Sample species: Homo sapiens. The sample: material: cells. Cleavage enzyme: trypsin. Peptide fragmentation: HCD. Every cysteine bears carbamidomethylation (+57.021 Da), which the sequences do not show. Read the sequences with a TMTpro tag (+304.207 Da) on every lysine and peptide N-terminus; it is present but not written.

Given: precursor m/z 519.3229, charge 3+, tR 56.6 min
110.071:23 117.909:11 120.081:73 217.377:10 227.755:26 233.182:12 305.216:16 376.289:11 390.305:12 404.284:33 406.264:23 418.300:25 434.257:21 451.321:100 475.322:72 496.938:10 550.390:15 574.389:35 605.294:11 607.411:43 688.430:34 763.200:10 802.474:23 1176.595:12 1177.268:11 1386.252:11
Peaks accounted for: 451.321 is y1 | 120.081 is imm. F | 475.322 is b2 | 607.411 is y3 | 574.389 is b3 | 688.430 is b4 | 404.284 is b1 | 802.474 is b5 | 305.216 is tag ion | 550.390 is y2 | 376.289 is a1
Ranked matches:
1) VAVNNFGVK (confidence 0.99)
Molecular formula: C59[13C]14H120N14[15N]4O18; Intensity explained: 66%; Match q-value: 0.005